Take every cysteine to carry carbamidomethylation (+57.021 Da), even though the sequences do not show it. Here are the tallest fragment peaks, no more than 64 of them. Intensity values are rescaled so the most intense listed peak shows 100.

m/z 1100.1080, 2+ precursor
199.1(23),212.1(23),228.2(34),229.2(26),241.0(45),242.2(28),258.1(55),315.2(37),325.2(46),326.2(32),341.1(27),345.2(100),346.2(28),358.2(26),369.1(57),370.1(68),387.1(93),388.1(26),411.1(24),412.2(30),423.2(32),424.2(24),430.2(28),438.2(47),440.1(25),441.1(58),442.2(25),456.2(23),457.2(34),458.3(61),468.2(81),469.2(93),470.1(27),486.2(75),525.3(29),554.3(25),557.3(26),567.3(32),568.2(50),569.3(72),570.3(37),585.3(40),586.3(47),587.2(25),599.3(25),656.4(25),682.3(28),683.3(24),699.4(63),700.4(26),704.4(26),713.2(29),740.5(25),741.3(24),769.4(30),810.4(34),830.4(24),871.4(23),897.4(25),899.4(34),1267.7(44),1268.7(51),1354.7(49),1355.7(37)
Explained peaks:
- y3, 345.2
- y4, 458.3
- y5, 586.3
- y6, 699.4
- y7, 830.4
- y11, 1267.7
- y12, 1354.7
- b2, 258.1
- b3, 387.1
- b4, 486.2
- b5, 585.3
- y6-NH3, 682.3
- b2-NH3, 241.0
- b3-H2O, 369.1
- b3-NH3, 370.1
- b4-H2O, 468.2
- b4-NH3, 469.2
- b5-H2O, 567.3
- b5-NH3, 568.2
- a5, 557.3
- b3 iso1, 388.1
- b4-NH3 iso1, 470.1
- y6 iso1, 700.4
- y12 iso1, 1355.7
Best match: QEEVVLFSPNLLMLQLPTK - 99%
Mods: none
Calculated monoisotopic mass: 2198.2021 Da
Cleavages seen: 11 of 18
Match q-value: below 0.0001
Organism: Trichodesmium erythraeum
Precursor neutral mass: 2198.201 Da

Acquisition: Sample: Trichodesmium erythraeum IMS101. Cleaved with trypsin. Which instrument? Orbitrap Fusion. The fragment scans are low resolution (about ±0.5 m/z).